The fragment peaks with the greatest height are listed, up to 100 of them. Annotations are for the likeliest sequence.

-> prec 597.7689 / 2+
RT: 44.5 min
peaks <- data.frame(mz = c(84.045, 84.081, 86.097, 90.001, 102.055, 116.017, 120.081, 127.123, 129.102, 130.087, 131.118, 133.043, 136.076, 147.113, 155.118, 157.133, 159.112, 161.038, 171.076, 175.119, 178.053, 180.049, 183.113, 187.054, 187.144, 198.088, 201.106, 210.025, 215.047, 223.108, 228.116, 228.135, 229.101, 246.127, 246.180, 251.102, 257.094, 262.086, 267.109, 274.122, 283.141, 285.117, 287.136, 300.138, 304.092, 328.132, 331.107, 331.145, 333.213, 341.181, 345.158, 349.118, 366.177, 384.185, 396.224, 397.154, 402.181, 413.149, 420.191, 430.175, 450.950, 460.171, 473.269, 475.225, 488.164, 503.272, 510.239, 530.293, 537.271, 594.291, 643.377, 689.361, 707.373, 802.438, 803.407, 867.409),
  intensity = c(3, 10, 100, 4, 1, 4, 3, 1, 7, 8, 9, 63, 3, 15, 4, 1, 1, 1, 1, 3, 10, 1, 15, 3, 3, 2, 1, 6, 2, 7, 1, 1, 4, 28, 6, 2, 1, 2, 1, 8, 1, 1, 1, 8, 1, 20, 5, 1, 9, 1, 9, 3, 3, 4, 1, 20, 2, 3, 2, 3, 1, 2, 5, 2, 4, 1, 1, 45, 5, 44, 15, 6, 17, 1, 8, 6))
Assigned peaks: 147.113: y1 +K, 246.180: y2 +V, 333.213: y3 +S, 537.271: y5 +GM(+15.99), 594.291: y6 +G, 707.373: y7 +I, 867.409: y8 +C(+57.02), 215.047: b2 +C(+39.99)A, 328.132: b3 +L, 488.164: b4 +C(+57.02), 129.102: y1-H2O, 130.087: y1-NH3, 473.269: y5-CH4SO, 530.293: y6-CH4SO, 643.377: y7-CH4SO, 689.361: y7-H2O, 803.407: y8-CH4SO, 116.017: a1, 187.054: a2, 300.138: a3, 460.171: a4, 228.135: internal IGG, 246.127: internal LC(+57.02)-CO, 262.086: internal GGM(+15.99), 274.122: internal LC(+57.02), 331.145: internal C(+57.02)IG, 345.158: internal ALC(+57.02), 349.118: internal GGM(+15.99)S, 84.081: imm. K-NH3, 86.097: imm. L/I, 133.043: imm. C(cam)
Best candidate: C(+39.99)ALC(+57.02)IGGM(+15.99)SVK
Probability correct: 75%
Precursor neutral mass: 1193.523 Da

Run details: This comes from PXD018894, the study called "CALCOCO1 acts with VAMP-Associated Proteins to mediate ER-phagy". The biological source of the sample is Homo sapiens. The sample: strain: Flp-In T-REx HEK293; material: cell lysate; genotype: stable expression of EGFP-CALCOCO1; treatment: bait: EGFP-CALCOCO1; extract: GFP immunoprecipitate. Protease used: trypsin. Measured on Q Exactive (HCD).